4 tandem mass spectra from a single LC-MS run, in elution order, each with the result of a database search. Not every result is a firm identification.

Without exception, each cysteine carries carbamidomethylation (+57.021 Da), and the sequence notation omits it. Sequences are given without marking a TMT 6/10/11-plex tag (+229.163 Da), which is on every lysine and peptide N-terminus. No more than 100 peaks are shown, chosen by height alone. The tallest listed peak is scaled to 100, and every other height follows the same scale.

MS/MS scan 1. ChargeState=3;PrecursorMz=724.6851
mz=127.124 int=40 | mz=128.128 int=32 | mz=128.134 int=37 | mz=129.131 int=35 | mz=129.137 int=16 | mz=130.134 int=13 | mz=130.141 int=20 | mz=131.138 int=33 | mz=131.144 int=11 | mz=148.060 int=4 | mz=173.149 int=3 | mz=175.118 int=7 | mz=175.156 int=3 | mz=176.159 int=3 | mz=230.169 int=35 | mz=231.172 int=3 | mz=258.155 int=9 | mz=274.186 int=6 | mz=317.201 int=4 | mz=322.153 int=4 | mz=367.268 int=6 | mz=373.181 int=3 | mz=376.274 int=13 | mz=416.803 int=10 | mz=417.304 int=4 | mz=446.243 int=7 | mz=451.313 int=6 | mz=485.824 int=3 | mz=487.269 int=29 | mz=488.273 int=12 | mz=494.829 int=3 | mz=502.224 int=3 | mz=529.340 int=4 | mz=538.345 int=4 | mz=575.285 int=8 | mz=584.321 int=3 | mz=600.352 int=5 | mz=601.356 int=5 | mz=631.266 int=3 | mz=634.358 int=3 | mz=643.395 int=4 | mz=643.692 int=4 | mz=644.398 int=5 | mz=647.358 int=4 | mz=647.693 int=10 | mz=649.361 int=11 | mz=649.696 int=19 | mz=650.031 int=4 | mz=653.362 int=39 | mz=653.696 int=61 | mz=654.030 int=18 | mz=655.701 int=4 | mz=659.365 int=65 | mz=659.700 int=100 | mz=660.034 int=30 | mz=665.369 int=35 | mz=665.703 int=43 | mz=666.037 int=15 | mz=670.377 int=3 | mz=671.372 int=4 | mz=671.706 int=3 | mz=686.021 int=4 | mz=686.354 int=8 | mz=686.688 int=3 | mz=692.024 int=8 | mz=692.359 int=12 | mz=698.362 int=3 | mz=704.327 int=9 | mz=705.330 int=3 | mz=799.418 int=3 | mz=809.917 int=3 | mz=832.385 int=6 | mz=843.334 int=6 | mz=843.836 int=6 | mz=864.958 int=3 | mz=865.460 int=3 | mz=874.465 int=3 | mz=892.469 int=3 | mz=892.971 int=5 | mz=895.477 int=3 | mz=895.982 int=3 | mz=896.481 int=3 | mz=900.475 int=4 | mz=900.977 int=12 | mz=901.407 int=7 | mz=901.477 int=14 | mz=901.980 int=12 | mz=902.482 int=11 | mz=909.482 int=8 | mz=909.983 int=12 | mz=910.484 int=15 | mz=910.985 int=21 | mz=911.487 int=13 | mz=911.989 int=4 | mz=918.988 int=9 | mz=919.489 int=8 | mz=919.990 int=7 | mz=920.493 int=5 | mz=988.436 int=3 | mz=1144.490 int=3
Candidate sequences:
1) SEEEQS(ph)SSS(ph)VKK | fair
2) SEEEQS(ph)SS(ph)SVKK | speculative
These differ only in where the modification sits.
Fragment matches under the best match: 127.124 (tag reporter), 128.128 (tag reporter), 128.134 (tag reporter), 129.131 (tag reporter), 129.137 (tag reporter), 130.134 (tag reporter), 130.141 (tag reporter), 131.138 (tag reporter), 131.144 (tag reporter), 230.169 (whole tag), 231.172 (whole tag M+1), 317.201 (b_1), 367.268 (y_2^2), 376.274 (y_1), 416.803 (y_3^2), 417.304 (y_3^2 M+1), 446.243 (b_2), 451.313 (y_4-H3PO4^2), 494.829 (y_5-H3PO4^2), 538.345 (y_6-H3PO4^2), 575.285 (b_3), 692.024 (parent-H3PO4^3), 692.359 (parent-H3PO4^3 M+1), 704.327 (b_4), 705.330 (b_4 M+1), 832.385 (b_5), 901.407 (b_6-H3PO4), 988.436 (b_7-H3PO4)

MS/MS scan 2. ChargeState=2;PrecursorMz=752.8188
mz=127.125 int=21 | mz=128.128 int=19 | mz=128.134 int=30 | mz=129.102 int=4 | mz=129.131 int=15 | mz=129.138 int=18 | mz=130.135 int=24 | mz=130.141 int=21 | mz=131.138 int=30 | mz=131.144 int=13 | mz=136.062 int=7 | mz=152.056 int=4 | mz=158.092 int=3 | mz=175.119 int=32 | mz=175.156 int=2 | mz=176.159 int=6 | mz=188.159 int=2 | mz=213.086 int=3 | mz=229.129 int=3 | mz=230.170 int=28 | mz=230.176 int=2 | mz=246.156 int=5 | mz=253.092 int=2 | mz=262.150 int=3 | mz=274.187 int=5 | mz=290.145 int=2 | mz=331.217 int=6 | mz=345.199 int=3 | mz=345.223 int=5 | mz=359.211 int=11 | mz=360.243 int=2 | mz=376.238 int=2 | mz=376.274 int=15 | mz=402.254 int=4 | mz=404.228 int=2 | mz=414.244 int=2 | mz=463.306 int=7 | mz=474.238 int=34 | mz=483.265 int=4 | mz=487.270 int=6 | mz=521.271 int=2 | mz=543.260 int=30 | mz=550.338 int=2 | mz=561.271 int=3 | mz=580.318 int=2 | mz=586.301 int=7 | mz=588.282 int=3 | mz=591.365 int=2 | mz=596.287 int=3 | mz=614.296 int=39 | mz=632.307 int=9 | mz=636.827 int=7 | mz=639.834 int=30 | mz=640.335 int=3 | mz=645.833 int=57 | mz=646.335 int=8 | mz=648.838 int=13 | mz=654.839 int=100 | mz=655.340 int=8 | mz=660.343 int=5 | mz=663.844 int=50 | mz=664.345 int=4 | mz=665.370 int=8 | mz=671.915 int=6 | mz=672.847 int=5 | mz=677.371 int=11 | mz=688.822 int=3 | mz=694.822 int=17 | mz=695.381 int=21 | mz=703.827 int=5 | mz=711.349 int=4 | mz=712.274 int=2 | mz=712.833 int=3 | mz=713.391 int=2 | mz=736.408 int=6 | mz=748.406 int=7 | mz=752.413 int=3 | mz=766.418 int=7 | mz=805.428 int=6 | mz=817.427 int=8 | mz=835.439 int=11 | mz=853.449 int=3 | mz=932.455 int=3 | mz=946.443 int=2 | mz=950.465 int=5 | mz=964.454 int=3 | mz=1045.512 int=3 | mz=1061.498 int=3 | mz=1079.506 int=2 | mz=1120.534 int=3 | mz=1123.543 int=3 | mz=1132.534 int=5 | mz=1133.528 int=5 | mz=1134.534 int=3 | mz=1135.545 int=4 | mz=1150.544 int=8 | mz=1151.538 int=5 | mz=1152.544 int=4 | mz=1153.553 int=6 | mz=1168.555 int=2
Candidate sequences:
1) EDS(ph)APPSS(ph)VAR | fair
2) EDS(ph)APPS(ph)SVAR | speculative
These differ only in where the modification sits.
Fragment matches under the best match: 127.125 (tag reporter), 128.128 (tag reporter), 128.134 (tag reporter), 129.131 (tag reporter), 129.138 (tag reporter), 130.135 (tag reporter), 130.141 (tag reporter), 131.138 (tag reporter), 131.144 (tag reporter), 158.092 (y_1-NH3), 175.119 (y_1), 229.129 (y_2-NH3), 230.170 (whole tag), 246.156 (y_2), 331.217 (a_1), 345.223 (y_3), 359.211 (b_1), 414.244 (y_4-H3PO4), 474.238 (b_2), 543.260 (b_3-H3PO4), 614.296 (b_4-H3PO4), 695.381 (y_7-H3PO4), 703.827 (parent-H3PO4^2), 711.349 (b_5-H3PO4), 712.274 (b_4), 766.418 (y_8-H3PO4)

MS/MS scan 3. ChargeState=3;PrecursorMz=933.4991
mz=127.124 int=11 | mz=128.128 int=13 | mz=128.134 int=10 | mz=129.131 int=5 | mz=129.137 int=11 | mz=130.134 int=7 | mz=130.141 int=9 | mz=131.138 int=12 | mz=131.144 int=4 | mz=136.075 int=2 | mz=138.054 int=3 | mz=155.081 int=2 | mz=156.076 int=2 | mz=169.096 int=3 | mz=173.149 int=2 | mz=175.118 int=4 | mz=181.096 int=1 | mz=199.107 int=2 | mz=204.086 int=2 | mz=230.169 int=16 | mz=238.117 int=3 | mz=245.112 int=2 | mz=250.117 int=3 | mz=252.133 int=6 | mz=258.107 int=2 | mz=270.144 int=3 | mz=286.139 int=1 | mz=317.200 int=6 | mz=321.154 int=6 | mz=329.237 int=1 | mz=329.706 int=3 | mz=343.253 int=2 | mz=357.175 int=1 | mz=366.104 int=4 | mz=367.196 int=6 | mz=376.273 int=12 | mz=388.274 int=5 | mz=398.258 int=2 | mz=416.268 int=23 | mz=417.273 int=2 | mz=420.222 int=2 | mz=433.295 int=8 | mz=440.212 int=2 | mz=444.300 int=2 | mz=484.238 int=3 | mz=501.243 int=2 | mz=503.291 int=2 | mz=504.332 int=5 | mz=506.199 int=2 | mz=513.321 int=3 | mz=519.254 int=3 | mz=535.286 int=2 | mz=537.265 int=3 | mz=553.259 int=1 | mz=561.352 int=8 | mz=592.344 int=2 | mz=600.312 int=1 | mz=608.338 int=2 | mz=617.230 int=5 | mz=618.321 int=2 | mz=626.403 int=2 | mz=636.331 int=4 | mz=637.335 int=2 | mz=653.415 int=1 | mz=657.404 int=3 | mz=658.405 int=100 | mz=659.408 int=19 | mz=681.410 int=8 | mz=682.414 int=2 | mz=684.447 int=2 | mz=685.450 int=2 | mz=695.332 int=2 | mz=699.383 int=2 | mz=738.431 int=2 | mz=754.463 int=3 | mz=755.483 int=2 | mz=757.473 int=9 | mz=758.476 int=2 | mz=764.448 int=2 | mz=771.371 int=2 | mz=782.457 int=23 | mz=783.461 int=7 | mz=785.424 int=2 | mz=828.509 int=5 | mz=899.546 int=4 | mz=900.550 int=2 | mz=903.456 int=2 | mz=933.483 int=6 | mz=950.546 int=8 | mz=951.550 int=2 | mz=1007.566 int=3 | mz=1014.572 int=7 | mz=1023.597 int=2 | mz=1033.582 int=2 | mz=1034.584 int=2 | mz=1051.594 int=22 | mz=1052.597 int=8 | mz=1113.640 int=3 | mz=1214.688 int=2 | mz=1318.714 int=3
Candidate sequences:
1) SVPPATPATPTS(ph)PATVDAAVPGAGK | good
2) SVPPATPATPT(ph)SPATVDAAVPGAGK | speculative
These differ only in where the modification sits.
PTMs: phosphorylation on S12
Formula: C115[13C]8H203N28[15N]2O41P
Monoisotopic mass: 2797.4669 Da
Share of listed intensity explained: 82%
Stretches of unproven order: P4-A5, P7-A8, P10-A14
Fragment matches under the best match: 127.124 (tag reporter), 128.128 (tag reporter), 128.134 (tag reporter), 129.131 (tag reporter), 129.137 (tag reporter), 130.134 (tag reporter), 130.141 (tag reporter), 131.138 (tag reporter), 131.144 (tag reporter), 155.081 (int PG), 169.096 (int PA), 181.096 (int TP-H2O), 199.107 (int TP), 230.169 (whole tag), 252.133 (int PAT-H2O), 258.107 (int DAA), 270.144 (int PAT), 286.139 (int VDA), 317.200 (b_1), 329.706 (y_5^2), 357.175 (int VDAA), 366.104 (int PTS(ph)), 367.196 (int PPAT), 376.273 (y_1), 388.274 (a_2), 398.258 (b_2-H2O), 416.268 (b_2), 417.273 (b_2 M+1), 433.295 (y_2), 484.238 (int PATVD), 504.332 (y_3), 513.321 (b_3), 535.286 (int PPATPA), 561.352 (y_4), 653.415 (a_5), 658.405 (y_5), 659.408 (y_5 M+1), 681.410 (b_5), 682.414 (b_5 M+1), 754.463 (a_6), 757.473 (y_6), 758.476 (y_6 M+1), 764.448 (b_6-H2O), 782.457 (b_6), 783.461 (b_6 M+1), 828.509 (y_7), 899.546 (y_8), 900.550 (y_8 M+1), 950.546 (b_8), 951.550 (b_8 M+1), 1014.572 (y_9), 1023.597 (a_9), 1033.582 (b_9-H2O), 1034.584 (b_9-H2O M+1), 1051.594 (b_9), 1052.597 (b_9 M+1), 1113.640 (y_10), 1214.688 (y_11), 1318.714 (b_12-H3PO4)

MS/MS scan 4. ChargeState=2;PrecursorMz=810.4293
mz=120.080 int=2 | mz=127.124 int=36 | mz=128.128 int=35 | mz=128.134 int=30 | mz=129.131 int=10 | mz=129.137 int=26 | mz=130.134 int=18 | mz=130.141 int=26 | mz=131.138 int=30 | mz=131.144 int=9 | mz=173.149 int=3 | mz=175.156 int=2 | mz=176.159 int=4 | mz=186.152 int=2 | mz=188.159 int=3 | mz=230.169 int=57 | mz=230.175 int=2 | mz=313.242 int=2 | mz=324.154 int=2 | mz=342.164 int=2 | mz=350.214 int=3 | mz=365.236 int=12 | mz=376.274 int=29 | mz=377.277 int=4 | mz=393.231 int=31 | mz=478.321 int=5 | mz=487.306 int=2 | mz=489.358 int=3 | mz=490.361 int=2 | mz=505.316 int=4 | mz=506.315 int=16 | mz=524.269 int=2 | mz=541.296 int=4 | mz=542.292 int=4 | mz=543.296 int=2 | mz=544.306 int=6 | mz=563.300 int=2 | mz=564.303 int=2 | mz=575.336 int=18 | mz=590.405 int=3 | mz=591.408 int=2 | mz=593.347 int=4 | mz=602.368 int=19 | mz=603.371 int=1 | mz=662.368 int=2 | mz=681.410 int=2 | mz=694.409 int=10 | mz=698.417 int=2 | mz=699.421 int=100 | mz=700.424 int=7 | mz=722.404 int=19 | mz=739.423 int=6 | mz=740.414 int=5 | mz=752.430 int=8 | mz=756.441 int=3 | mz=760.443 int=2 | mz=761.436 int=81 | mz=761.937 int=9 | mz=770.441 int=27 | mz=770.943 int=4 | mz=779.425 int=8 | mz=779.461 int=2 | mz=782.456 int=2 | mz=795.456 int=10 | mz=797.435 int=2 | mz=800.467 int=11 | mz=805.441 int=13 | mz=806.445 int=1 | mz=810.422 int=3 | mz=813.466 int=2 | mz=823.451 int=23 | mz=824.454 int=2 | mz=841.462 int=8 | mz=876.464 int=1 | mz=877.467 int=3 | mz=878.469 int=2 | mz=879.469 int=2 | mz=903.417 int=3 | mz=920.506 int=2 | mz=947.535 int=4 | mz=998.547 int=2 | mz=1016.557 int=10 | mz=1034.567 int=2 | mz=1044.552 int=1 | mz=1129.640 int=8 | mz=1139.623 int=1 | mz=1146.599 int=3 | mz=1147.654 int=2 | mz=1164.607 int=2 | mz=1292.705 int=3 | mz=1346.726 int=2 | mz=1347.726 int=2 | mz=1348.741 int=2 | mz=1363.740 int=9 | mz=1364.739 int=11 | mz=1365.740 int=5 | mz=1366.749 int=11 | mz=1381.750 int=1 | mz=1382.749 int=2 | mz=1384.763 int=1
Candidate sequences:
1) YLS(ph)FTPPEK | good
2) YLSFT(ph)PPEK | speculative
These differ only in where the modification sits.
PTMs: phosphorylation on S3
Formula: C68[13C]8H117N12[15N]2O22P
Monoisotopic mass: 1618.8414 Da
Share of listed intensity explained: 75%
Stretches of unproven order: none
Fragment matches under the best match: 120.080 (imm(F)), 127.124 (tag reporter), 128.128 (tag reporter), 128.134 (tag reporter), 129.131 (tag reporter), 129.137 (tag reporter), 130.134 (tag reporter), 130.141 (tag reporter), 131.138 (tag reporter), 131.144 (tag reporter), 230.169 (whole tag), 324.154 (int PPE), 350.214 (y_4^2), 365.236 (a_1), 376.274 (y_1), 377.277 (y_1 M+1), 393.231 (b_1), 478.321 (a_2), 487.306 (y_2-H2O), 505.316 (y_2), 506.315 (b_2), 575.336 (b_3-H3PO4), 602.368 (y_3), 603.371 (y_3 M+1), 681.410 (y_4-H2O), 699.421 (y_4), 700.424 (y_4 M+1), 722.404 (b_4-H3PO4), 761.436 (parent-H3PO4^2), 761.937 (parent-H3PO4^2 M+1), 782.456 (y_5-H2O), 800.467 (y_5), 810.422 (parent^2), 823.451 (b_5-H3PO4), 824.454 (b_5-H3PO4 M+1), 903.417 (b_5-H2O), 920.506 (b_6-H3PO4), 947.535 (y_6), 1016.557 (y_7-H3PO4), 1129.640 (y_8-H3PO4), 1146.599 (b_8-H3PO4)

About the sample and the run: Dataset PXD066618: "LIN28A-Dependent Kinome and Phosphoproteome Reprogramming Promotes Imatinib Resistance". The sample was taken from Homo sapiens. SP3 cleanup, LysC/trypsin digestion, TMT-11plex labelling with pervanadate-treated pTyr booster channel; SH2-superbinder pTyr enrichment then Ti4+-IMAC pSer/pThr enrichment; high-pH reversed-phase fractionation; nanoLC C18 on a Q Exactive Plus in DDA mode. Sample details: material: cells; medium: IMDM with GlutaMAX and 10% fetal bovine serum; extract: pSer/pThr phosphopeptides (Ti4+-IMAC). Proteolytic enzyme: trypsin. Recorded with HCD fragmentation (instrument: Q Exactive Plus).